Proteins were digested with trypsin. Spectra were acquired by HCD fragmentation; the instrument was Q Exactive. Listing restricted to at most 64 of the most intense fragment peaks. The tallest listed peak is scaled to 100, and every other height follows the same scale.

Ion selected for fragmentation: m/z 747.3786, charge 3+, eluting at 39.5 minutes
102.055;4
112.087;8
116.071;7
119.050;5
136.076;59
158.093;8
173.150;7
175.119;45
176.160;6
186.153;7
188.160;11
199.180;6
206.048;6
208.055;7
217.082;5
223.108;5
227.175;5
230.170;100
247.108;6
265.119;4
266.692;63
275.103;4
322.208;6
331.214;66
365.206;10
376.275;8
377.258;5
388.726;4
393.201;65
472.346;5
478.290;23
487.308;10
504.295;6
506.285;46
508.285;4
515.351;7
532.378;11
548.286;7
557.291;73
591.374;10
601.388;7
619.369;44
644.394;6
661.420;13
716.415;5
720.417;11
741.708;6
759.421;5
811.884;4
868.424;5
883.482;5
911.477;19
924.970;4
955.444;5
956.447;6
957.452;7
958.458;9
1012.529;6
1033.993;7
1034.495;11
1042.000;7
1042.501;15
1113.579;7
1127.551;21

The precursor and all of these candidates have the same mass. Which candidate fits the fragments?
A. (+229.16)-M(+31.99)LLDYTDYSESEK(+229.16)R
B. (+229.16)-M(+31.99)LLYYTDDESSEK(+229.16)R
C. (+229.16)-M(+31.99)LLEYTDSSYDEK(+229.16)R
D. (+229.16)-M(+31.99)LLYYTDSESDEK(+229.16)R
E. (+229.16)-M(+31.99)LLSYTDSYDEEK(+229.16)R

(+229.16)-M(+31.99)LLEYTDSSYDEK(+229.16)R, listed as C.

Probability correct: 0.90
Fragment matches: 102.06 = Imm-E, 112.09 = Imm-R-NH3, 136.08 = Imm-Y, 158.09 = y1-NH3, 175.12 = y1, 199.18 = internal LL-CO, 217.08 = internal TD, 227.18 = internal LL, 230.17 = tag ion, 247.11 = internal YT-H2O, 265.12 = internal YT, 266.69 = y2(2+), 322.21 = y3-H2O(2+), 331.21 = y3(2+), 365.21 = a1, 388.73 = y4(2+), 393.20 = b1, 478.29 = a2, 487.31 = internal EK(+229.16), 506.29 = b2, 515.35 = y2-NH3, 532.38 = y2, 548.29 = y7-H2O(2+), 557.29 = y7(2+), 591.37 = a3, 619.37 = b3, 644.39 = y3-NH3, 661.42 = y3, 741.71 = prec-NH3(3+), 759.42 = y4-NH3, 883.48 = a5, 911.48 = b5, 1012.53 = b6, 1113.58 = y7, 1127.55 = b7